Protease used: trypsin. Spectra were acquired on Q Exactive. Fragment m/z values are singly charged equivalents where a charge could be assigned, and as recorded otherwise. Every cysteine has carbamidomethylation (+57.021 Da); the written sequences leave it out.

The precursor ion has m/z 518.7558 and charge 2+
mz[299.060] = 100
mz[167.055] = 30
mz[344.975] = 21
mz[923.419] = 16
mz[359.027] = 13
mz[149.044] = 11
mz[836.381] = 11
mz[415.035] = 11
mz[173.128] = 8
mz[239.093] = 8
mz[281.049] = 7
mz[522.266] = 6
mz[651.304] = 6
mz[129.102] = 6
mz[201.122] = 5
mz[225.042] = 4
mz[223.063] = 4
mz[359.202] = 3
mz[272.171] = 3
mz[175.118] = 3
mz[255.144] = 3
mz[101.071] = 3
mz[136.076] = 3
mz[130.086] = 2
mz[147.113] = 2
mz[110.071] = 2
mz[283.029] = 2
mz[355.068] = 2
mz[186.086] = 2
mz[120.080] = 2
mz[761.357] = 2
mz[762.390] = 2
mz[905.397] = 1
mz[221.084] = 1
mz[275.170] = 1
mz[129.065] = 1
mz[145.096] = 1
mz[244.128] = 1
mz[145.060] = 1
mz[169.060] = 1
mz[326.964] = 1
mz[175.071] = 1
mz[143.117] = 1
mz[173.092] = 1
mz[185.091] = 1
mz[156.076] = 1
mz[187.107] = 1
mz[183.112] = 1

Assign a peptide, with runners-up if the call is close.
ISGQEYSPR 0.99

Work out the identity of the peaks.
923.419 [y(8)]; 836.381 [y(7)]; 173.128 [a(2)]; 522.266 [y(4)]; 651.304 [y(5)]; 201.122 [b(2)]; 359.202 [y(3)]; 272.171 [y(2)]; 175.118 [y(1)]; 255.144 [y(2)-NH3]; 101.071 [imm. Q]; 136.076 [imm. Y]; 761.357 [y(6)-H2O]; 183.112 [b(2)-H2O]

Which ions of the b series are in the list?
b2.

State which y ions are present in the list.
y1, y2, y3, y4, y5, y7 and y8.

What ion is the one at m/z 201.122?
Ion b(2) is the peak at m/z 201.122: the first 2 residues (IS), charge 1+.